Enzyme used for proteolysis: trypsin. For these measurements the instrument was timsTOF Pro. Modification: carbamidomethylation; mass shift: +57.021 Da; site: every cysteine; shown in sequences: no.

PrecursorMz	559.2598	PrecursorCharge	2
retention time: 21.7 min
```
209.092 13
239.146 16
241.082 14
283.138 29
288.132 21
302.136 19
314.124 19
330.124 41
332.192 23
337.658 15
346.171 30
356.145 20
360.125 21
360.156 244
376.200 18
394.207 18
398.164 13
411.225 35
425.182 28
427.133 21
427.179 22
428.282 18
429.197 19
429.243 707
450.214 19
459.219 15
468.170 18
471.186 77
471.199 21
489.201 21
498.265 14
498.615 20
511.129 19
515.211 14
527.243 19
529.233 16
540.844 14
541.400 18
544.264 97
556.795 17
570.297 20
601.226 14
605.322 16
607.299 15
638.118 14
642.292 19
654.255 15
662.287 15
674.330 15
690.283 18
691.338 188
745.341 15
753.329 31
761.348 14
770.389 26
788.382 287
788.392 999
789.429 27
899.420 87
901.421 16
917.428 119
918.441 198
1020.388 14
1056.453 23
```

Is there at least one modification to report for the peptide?
No.

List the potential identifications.
* AEEPFDPGQK	99%

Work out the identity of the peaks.
y3 +GQK	332.192
y4 +P	429.243
y5 +D	544.264
y6 +F	691.338
y6²⁺	346.171
y7 +P	788.392
y8 +E	917.428
y8²⁺	459.219
b3 +AEE	330.124
b4 +P	427.179
y5-NH3	527.243
y6-NH3²⁺	337.658
y8-H2O	899.420
y8-H2O²⁺	450.214
a3	302.136
PGQ internal	283.138
EEP internal	356.145
DPGQ internal	398.164

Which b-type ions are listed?
b3 and b4.

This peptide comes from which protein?
Adenylosuccinate lyase (CCNA_02572, A0A0H3CCG5), residues 254 to 263.

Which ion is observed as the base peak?
The peak at m/z 788.392 is assigned to y7, which represents the last 7 residues (PFDPGQK), charge 1+.

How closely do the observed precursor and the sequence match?
theoretical_mz=559.2617; error=-3.3 ppm.